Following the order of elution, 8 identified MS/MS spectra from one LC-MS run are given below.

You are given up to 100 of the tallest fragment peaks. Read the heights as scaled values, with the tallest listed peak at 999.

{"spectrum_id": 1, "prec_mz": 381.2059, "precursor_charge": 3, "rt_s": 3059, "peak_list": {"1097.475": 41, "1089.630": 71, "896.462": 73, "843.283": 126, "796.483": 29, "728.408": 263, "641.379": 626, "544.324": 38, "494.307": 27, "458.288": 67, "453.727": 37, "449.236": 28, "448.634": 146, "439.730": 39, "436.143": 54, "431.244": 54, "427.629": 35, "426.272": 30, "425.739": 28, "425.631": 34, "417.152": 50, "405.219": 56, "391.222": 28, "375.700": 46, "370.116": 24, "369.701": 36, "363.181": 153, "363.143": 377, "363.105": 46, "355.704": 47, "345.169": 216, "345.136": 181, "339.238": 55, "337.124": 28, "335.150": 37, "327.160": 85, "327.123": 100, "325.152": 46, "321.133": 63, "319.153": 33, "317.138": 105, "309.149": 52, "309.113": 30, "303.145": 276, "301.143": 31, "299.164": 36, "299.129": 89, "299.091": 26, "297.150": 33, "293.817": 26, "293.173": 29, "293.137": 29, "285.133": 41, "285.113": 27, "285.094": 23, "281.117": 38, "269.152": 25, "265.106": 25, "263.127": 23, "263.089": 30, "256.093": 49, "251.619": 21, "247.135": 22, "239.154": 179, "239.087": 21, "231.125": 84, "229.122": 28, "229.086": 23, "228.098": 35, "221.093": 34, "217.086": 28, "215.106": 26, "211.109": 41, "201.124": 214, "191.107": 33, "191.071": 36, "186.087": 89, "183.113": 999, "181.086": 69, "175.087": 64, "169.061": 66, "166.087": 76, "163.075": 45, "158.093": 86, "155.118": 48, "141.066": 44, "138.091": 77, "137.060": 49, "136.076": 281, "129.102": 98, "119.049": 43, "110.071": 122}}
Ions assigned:
| m/z | ion |
|---|---|
| 110.07 | immonium H |
| 166.09 | y1 |
| 201.12 | a2 |
| 211.11 | b2-H2O |
| 229.12 | b2 |
| 285.13 | y2-H2O |
| 303.15 | y2 |
| 325.15 | b3-H2O |
| 339.24 | internal PLK |
| 355.70 | y6-H2O^2 |
| 391.22 | y7-H2O^2 |
| 426.27 | internal SPLK |
| 431.24 | y3 |
| 544.32 | y4 |
| 641.38 | y5 |
| 728.41 | y6 |
| 896.46 | y8-NH3 |
Suggested sequence: EVNASPLKHF
Probability: 99%
Close rivals: -
Residues the ladder does not order: E1-V2, N3-A4

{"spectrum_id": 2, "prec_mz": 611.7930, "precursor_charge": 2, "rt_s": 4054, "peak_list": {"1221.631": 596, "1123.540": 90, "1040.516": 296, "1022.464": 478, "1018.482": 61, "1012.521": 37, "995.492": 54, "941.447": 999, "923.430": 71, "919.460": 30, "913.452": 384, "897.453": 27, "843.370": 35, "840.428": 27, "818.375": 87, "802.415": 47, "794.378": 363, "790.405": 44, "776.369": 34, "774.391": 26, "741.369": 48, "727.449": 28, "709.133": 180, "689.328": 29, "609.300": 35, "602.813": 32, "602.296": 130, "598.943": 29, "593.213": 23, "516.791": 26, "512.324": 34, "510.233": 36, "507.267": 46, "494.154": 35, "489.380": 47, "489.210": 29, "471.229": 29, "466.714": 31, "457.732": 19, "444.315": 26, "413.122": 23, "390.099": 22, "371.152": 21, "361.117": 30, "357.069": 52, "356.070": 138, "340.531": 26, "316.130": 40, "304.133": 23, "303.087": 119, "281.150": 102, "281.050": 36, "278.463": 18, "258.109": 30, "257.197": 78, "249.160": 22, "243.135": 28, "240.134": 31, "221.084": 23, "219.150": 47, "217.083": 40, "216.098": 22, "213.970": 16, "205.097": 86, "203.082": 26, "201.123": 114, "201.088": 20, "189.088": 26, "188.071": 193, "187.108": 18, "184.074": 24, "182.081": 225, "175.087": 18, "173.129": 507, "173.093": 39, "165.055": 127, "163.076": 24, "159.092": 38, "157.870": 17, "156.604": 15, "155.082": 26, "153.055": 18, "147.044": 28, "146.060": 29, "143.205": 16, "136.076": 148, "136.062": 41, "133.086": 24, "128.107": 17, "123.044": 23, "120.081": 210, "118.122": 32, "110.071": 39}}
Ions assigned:
| m/z | ion |
|---|---|
| 159.09 | immonium W |
| 173.13 | a2 |
| 201.12 | b2 |
| 205.10 | y1 |
| 304.13 | b3 |
| 316.13 | y2-H2O |
| 689.33 | b6 |
| 790.41 | y6 |
| 802.42 | b7 |
| 919.46 | y7 |
| 1018.48 | b9 |
| 1022.46 | y8 |
Suggested sequence: TVCEQKISEW
Probability: 99%
Close rivals: -
Residues the ladder does not order: T1-V2, Q5-K6, S8-E9

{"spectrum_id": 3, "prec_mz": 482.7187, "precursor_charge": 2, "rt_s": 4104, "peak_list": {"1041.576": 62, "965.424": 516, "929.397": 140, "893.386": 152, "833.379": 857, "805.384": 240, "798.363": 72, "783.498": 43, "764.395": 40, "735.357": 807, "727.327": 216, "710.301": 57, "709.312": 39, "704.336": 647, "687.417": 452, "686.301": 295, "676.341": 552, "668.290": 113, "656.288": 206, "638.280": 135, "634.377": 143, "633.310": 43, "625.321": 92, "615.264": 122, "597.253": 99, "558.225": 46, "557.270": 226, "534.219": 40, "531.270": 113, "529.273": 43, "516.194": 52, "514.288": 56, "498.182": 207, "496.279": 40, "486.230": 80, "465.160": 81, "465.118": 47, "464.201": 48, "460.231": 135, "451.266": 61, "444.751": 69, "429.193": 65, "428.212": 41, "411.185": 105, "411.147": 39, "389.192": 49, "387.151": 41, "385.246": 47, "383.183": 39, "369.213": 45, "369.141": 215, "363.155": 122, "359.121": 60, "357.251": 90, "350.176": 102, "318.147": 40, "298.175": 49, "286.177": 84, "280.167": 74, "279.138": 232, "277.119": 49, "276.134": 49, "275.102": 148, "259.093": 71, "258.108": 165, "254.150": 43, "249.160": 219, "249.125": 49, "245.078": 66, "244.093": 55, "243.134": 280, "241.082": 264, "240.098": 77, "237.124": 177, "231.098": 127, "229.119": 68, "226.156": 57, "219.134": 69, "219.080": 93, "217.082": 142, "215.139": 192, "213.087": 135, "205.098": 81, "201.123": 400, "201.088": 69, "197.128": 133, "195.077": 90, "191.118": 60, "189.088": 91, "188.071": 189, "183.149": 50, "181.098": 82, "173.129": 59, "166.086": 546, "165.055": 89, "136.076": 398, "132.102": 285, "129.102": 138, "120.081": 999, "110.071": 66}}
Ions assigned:
| m/z | ion |
|---|---|
| 132.10 | y1 |
| 215.14 | y2-CH4SO |
| 231.10 | a2 |
| 241.08 | b2-H2O |
| 259.09 | b2 |
| 279.14 | y2 |
| 286.18 | y3-CH4SO |
| 350.18 | y3 |
| 369.14 | b3-H2O |
| 385.25 | y4-CH4SO |
| 387.15 | b3 |
| 498.18 | b4-H2O |
| 514.29 | y5-CH4SO |
| 516.19 | b4 |
| 597.25 | b5-H2O |
| 615.26 | b5 |
| 668.29 | b6-H2O |
| 686.30 | b6 |
Suggested sequence: EEQEVAM(ox)L
Probability: 90%
Close rivals: -
Residues the ladder does not order: none

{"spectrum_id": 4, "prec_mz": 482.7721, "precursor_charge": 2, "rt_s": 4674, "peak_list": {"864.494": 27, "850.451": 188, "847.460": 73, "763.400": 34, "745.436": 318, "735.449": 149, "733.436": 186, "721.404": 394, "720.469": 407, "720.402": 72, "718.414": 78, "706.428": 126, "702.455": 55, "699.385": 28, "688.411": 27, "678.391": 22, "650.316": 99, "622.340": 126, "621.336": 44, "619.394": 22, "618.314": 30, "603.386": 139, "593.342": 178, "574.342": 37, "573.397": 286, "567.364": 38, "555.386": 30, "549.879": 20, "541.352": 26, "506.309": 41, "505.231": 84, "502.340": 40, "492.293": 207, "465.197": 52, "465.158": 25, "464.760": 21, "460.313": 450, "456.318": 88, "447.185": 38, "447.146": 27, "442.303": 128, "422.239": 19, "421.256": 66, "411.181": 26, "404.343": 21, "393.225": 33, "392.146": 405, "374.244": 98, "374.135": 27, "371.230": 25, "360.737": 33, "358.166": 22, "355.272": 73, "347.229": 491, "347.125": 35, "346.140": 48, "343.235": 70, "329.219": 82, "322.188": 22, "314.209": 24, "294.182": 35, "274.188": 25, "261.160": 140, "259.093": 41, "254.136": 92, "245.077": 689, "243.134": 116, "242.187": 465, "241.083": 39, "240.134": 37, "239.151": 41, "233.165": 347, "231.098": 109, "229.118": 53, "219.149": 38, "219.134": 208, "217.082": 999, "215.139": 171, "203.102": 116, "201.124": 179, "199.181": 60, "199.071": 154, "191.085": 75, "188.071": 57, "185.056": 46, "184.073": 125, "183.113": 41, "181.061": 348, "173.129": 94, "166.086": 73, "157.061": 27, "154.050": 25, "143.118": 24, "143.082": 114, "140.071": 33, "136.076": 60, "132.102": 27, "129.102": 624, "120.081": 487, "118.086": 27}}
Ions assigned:
| m/z | ion |
|---|---|
| 118.09 | y1 |
| 120.08 | immonium F |
| 201.12 | y2-H2O |
| 217.08 | a2 |
| 219.13 | y2 |
| 233.17 | internal FI-CO |
| 242.19 | internal IK |
| 245.08 | b2 |
| 261.16 | internal FI |
| 329.22 | y3-H2O |
| 343.24 | internal IKT |
| 347.23 | y3 |
| 355.27 | internal IIK |
| 360.74 | y6^2 |
| 374.14 | b3-H2O |
| 374.24 | internal FII |
| 392.15 | b3 |
| 442.30 | y4-H2O |
| 456.32 | internal IIKT |
| 460.31 | y4 |
| 502.34 | internal FIIK |
| 505.23 | b4 |
| 555.39 | y5-H2O |
| 573.40 | y5 |
| 618.31 | b5 |
| 702.46 | y6-H2O |
| 720.47 | y6 |
| 847.46 | b7 |
Suggested sequence: DEFIIKTV
Probability: 99%
Close rivals: -
Residues the ladder does not order: D1-E2
Probably co-isolated: IEVEAVRF (2+, m/z 481.77): y1 166.09, b2 243.13, y2 322.19, y3 421.26, y4 492.29, y5 621.34, y6 720.40

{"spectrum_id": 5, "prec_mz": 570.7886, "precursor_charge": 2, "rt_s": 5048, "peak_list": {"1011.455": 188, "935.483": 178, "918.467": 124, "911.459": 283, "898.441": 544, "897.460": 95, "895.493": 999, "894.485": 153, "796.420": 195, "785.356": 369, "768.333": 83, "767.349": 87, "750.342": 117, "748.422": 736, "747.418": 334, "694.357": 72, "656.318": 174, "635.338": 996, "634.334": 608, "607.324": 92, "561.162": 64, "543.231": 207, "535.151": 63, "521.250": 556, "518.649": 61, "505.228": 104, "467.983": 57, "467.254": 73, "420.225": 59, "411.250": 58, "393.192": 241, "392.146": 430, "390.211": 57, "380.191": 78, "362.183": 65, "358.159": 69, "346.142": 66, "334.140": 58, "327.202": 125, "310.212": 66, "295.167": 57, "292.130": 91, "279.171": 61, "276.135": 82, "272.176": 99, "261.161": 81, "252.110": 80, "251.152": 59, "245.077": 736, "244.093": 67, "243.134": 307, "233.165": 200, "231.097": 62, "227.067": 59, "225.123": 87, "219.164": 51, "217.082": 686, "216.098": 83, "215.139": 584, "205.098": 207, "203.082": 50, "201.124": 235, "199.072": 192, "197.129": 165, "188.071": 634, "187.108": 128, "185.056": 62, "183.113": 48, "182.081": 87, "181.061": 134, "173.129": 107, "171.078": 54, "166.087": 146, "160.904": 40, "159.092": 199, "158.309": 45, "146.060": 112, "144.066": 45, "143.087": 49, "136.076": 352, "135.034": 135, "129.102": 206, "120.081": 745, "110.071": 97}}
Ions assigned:
| m/z | ion |
|---|---|
| 110.07 | immonium H |
| 159.09 | immonium W |
| 205.10 | y1 |
| 215.14 | a2 |
| 225.12 | b2-H2O |
| 243.13 | b2 |
| 292.13 | y2 |
| 467.25 | b4-H2O |
| 543.23 | y4 |
| 656.32 | y5 |
| 767.35 | y6-H2O |
| 768.33 | y6-NH3 |
| 785.36 | y6 |
| 898.44 | y7 |
| 918.47 | b8-H2O |
Suggested sequence: ELIEIHNSW
Probability: 99%
Close rivals: -
Residues the ladder does not order: E1-L2, H6-N7
Probably co-isolated: DEFLLQSRM (2+, m/z 569.78): b2 245.08, b3 392.15, y3 393.19, b4 505.23, y4 521.25, y5 634.33, y6 747.42, y7 894.49

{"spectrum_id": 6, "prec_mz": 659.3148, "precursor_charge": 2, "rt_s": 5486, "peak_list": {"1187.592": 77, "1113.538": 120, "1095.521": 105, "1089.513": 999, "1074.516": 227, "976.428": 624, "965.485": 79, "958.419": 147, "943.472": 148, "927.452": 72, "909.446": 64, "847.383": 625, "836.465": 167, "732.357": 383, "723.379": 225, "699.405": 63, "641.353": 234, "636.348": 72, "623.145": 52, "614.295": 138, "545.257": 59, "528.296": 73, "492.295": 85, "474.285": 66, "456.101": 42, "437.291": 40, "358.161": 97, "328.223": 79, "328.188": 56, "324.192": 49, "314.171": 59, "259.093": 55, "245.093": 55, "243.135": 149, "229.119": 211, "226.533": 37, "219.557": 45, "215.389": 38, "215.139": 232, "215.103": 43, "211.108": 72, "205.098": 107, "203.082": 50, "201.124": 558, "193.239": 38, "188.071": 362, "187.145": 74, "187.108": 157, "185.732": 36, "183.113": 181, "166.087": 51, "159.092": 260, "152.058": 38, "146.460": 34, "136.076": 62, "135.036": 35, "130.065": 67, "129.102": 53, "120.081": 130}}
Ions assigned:
| m/z | ion |
|---|---|
| 159.09 | immonium W |
| 201.12 | a2 |
| 205.10 | y1 |
| 211.11 | b2-H2O |
| 215.14 | internal LE-CO |
| 229.12 | b2 |
| 243.14 | internal LE |
| 324.19 | b3-H2O |
| 358.16 | internal LED |
| 545.26 | y8^2 |
| 732.36 | y5 |
| 847.38 | y6 |
| 909.45 | b8-H2O |
| 927.45 | b8 |
| 958.42 | y7-H2O |
| 976.43 | y7 |
| 1089.51 | y8 |
| 1095.52 | b9-H2O |
| 1113.54 | b9 |
Suggested sequence: EVLEDGRQWW
Probability: 99%
Close rivals: -
Residues the ladder does not order: E1-V2, G6-Q8

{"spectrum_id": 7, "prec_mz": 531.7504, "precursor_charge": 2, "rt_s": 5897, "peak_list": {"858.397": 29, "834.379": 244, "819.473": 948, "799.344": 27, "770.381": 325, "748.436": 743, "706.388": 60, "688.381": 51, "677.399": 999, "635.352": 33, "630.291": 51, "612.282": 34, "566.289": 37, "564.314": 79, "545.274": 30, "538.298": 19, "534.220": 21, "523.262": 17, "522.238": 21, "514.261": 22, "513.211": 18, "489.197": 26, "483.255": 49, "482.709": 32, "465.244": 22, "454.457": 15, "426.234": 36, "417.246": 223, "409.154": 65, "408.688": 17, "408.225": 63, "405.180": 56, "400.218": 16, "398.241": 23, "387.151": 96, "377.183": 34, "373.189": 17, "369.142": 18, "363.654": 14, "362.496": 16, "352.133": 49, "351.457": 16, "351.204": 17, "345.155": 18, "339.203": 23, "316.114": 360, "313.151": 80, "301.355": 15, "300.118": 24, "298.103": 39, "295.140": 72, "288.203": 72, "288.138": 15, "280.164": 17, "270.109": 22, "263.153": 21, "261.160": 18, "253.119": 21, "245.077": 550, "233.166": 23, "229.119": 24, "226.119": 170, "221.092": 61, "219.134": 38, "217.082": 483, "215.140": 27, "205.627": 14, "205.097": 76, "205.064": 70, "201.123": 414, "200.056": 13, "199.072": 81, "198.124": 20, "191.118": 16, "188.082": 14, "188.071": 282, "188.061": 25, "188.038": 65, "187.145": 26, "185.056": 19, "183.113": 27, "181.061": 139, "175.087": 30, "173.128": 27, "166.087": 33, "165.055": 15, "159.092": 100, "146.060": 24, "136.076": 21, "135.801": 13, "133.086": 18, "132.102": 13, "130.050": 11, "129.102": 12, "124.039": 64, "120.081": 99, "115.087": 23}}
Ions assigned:
| m/z | ion |
|---|---|
| 159.09 | immonium W |
| 201.12 | a2 |
| 205.10 | y1 |
| 229.12 | b2 |
| 345.16 | y3-CH4SO |
| 352.13 | y2 |
| 409.15 | y3 |
| 522.24 | y4 |
| 545.27 | y5-CH4SO |
| 770.38 | y7-CH4SO |
| 834.38 | y7 |
| 858.40 | b8 |
Suggested sequence: DLPQSIGM(ox)W
Probability: 90%
Close rivals: -
Residues the ladder does not order: D1-L2, P3-S5
Probably co-isolated: DEAAFLERL (2+, m/z 532.28): y1 132.10, b2 245.08, y2 288.20, b3 316.11, b4 387.15, y3 417.25, b5 534.22, y5 677.40, y6 748.44, y7 819.47

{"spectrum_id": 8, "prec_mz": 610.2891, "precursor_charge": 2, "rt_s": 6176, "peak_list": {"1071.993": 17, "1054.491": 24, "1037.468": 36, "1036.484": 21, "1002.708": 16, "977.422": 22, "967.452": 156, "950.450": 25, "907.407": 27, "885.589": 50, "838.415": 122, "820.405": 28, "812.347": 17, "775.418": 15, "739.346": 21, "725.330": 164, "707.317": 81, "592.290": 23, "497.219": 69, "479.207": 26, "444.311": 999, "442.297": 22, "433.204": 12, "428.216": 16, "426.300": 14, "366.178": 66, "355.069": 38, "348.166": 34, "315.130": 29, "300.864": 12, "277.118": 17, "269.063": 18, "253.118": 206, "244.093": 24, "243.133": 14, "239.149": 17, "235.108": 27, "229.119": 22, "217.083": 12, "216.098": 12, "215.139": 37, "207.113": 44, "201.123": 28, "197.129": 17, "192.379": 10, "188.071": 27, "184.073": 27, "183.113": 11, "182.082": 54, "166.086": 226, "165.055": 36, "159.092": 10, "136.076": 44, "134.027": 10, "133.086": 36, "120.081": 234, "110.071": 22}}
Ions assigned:
| m/z | ion |
|---|---|
| 110.07 | immonium H |
| 120.08 | immonium F |
| 166.09 | y1 |
| 201.12 | a2 |
| 215.14 | internal IE-CO |
| 217.08 | internal ES |
| 229.12 | b2 |
| 235.11 | y2-H2O |
| 243.13 | internal IE |
| 253.12 | y2 |
| 348.17 | b3-H2O |
| 366.18 | b3 |
| 479.21 | b4-H2O |
| 497.22 | b4 |
| 592.29 | b5-H2O |
| 707.32 | b6-H2O |
| 725.33 | b6 |
| 820.41 | b7-H2O |
| 838.42 | b7 |
| 967.45 | b8 |
| 1036.48 | b9-H2O |
| 1054.49 | b9 |
Suggested sequence: EVHMLDIESF
Probability: 99%
Close rivals: -
Residues the ladder does not order: E1-V2, L5-D6

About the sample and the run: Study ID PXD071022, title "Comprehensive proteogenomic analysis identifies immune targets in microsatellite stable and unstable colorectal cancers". Origin (species): Homo sapiens. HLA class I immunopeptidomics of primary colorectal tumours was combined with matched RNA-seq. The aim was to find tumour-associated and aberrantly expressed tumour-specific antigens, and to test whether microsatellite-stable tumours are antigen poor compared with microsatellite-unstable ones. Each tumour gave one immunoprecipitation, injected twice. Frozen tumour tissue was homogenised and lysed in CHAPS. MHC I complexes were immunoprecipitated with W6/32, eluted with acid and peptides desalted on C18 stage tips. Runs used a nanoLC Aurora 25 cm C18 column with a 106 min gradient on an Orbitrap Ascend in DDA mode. The sample: material: primary tumor tissue (large intestine); clinical group: colorectal adenocarcinoma; extract: HLA class I peptides (W6/32 immunoprecipitation). The peptides under study were measured in the absence of a protease digestion step. Note that the instrument was Orbitrap Ascend.